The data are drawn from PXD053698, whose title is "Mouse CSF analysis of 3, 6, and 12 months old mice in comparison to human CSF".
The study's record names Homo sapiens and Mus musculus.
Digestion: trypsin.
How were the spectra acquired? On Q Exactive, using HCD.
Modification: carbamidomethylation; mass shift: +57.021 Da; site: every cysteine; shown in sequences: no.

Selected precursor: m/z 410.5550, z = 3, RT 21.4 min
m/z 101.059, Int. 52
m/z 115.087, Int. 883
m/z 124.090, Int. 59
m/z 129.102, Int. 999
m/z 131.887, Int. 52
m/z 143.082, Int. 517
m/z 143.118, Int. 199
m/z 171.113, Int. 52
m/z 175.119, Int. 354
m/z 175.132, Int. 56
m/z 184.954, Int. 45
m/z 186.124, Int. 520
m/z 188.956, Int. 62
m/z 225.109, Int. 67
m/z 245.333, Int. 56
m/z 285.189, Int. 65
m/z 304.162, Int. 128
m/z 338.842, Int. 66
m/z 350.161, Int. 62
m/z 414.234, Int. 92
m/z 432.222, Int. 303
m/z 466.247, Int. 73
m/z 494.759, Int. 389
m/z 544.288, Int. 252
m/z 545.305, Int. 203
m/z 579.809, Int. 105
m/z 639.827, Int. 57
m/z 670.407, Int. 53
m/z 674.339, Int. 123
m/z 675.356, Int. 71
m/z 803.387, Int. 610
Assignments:
115.087: a_2
143.082: b_2
143.118: internal AV-CO
171.113: internal AV
175.119: y_1
186.124: internal GK
304.162: y_2
414.234: internal VGKE
432.222: y_3
466.247: y_7++
494.759: y_8++
544.288: y_9++
545.305: y_4
579.809: y_10++
674.339: y_5
803.387: y_6
Proposed sequence: AAVGKEEIQER (0.99)
Formula: C51H88N16O19; Calculated monoisotopic mass: 1228.6412 Da; Precursor mass error: +1.6 ppm; Matched intensity: 72%; Backbone bonds with an ion: 10 of 10; Protein: Spectrin alpha chain, erythrocytic 1 (Spta1, P08032); Species: Mus musculus; Observed mass: 1228.643 Da; Order taken from the database: none